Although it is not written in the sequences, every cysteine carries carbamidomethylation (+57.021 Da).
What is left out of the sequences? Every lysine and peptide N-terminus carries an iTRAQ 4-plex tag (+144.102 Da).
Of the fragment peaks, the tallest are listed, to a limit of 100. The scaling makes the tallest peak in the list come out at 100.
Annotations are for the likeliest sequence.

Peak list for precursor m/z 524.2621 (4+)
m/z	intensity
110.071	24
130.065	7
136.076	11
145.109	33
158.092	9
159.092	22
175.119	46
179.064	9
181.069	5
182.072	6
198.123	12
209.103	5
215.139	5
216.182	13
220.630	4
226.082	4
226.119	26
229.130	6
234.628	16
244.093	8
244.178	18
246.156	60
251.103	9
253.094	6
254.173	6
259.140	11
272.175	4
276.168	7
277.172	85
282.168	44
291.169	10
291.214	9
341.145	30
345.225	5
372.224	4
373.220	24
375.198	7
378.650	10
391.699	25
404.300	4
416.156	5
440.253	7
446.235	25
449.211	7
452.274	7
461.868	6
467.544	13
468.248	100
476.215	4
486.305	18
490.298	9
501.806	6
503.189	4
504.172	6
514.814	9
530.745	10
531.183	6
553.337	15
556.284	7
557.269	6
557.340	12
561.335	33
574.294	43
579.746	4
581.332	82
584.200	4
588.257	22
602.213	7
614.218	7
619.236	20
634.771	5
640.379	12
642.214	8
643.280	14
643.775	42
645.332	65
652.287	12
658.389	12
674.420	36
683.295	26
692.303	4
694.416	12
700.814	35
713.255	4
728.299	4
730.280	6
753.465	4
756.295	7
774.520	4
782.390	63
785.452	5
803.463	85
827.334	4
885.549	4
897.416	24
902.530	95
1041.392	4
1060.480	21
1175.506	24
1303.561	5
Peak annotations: 110.071 H immonium; 136.076 Y immonium; 145.109 whole tag; 158.092 y1-NH3+; 159.092 W immonium; 175.119 y1+; 198.123 int. PQ-CO; 209.103 int. HA; 226.119 int. PQ; 229.130 y2-NH3+; 234.628 b2++; 244.093 int. QD; 246.156 y2+; 253.094 int. DH; 254.173 a1+; 282.168 b1+; 291.169 b3++; 341.145 int. PQD; 375.198 y3+; 391.699 y7++; 416.156 int. YDH; 440.253 a2+; 446.235 y4+; 449.211 y8++; 467.544 y12+++; 468.248 b2+; 530.745 y9++; 531.183 int. DYDH; 553.337 a3+; 556.284 y5-H2O+; 557.269 y5-NH3+; 574.294 y5+; 579.746 y10-NH3++; 581.332 b3+; 588.257 y10++; 619.236 int. PQDYD; 643.280 y11-H2O++; 643.775 y11-NH3++; 645.332 y6+; 652.287 y11++; 692.303 y12-NH3++; 694.416 b4+; 700.814 y12++; 756.295 int. PQDYDH; 782.390 y7+; 897.416 y8+; 1060.480 y9+; 1175.506 y10+; 1303.561 y11+
Rank 1: HWILPQDYDHAQAEAR [99%]
Formula: C91[13C]3H136N27[15N]O27
Calculated monoisotopic mass: 2093.0201 Da
Precursor error: -0.4 ppm
Explained intensity: 61%
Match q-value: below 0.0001
Source protein: Reticulocalbin-1 (Rcn1, Q05186)
Measured neutral mass: 2093.019 Da
Order not fixed by the main ion series: none

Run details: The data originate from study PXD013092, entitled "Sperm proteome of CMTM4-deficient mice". Material from Mus musculus was analysed. The sample: material: sperm; itraq mix: Cmtm4 knockout and wild type. Digestion: trypsin. Measurements were performed with Q Exactive as the instrument.